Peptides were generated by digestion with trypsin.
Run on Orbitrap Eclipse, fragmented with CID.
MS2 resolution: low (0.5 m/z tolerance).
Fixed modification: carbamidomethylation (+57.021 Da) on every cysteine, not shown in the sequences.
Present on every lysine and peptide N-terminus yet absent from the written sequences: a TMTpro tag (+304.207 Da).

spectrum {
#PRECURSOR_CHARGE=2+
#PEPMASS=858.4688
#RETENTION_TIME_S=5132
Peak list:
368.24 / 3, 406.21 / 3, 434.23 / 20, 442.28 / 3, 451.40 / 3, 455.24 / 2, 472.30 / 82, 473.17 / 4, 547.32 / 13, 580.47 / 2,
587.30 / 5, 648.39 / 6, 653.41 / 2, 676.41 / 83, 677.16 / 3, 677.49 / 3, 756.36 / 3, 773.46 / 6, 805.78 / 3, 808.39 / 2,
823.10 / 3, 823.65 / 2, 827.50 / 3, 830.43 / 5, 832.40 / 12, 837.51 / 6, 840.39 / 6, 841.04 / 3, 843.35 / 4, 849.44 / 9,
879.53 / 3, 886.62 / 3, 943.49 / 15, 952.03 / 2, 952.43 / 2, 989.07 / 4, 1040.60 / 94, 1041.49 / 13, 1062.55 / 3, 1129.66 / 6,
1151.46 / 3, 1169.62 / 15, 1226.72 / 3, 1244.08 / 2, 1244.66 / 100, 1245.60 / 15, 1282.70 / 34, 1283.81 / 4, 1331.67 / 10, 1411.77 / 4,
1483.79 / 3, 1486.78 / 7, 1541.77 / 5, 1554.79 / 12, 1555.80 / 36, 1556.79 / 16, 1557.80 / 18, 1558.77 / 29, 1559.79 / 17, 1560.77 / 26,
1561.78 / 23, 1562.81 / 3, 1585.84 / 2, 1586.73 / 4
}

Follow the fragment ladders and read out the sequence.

With a charge of 2+, the precursor at m/z 858.4688 amounts to 1714.923 Da as a neutral molecule.

From the C-terminus, the y series, with water plus one proton (19.018) as its origin:
y(n) 472.30: +453.28 = a stretch of undetermined residues
y(n) 587.30: +115.00 = D
y(n) 886.62: +299.32 = possibly L/I + W (order not shown)
y(n) 943.49: +56.87 = G
y(n) 1040.60: +97.11 = P
y(n) 1169.62: +129.02 = E
y(n) 1282.70: +113.08 = L/I
Last y ion to MH+: 433.23 = E with the terminal +304.21

b ladder, starting at 1.007 for a proton, read from the N-terminus:
b1 434.23: +433.22 = E with the terminal +304.21
b2 547.32: +113.09 = L/I
b3 676.41: +129.09 = E
b5 830.43: +154.02 = possibly G + P (order not shown)
b7 1129.66: +299.23 = possibly L/I + W (order not shown)
b8 1244.66: +115.00 = D
b9 1331.67: +87.01 = S
b11 1541.77: +210.10 = possibly L/I + P (order not shown)
From the end of the b ladder to the whole peptide (MH+, less water): 156.15 = R

Combined: ELEPG[299.23]DS[210.10]R. These steps give only the mass of each gap. Any L could be I.

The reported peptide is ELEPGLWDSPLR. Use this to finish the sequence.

- LW: calculated 299.163, observed 299.23
- PL: calculated 210.137, observed 210.10
Its calculated mass is 1714.921 Da, and the precursor gives 1714.923.

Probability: 0.99
Ions assigned: y_3-NH3 = 368.24 | a_1 = 406.21 | b_1 = 434.23 | y_4-NH3 = 455.24 | y_4 = 472.30 | y_4 isotope = 473.17 | b_2 = 547.32 | y_5 = 587.30 | a_3 = 648.39 | b_3 = 676.41 | y_6-NH3 = 756.36 | b_5 = 830.43 | precursor-H2O++ = 849.44 | y_7 = 886.62 | y_8 = 943.49 | y_9 = 1040.60 | y_9 isotope = 1041.49 | b_7 = 1129.66 | y_10 = 1169.62 | b_8-H2O = 1226.72 | b_8 = 1244.66 | b_8 isotope = 1245.60 | y_11 = 1282.70 | y_11 isotope = 1283.81 | b_9 = 1331.67 | b_11 = 1541.77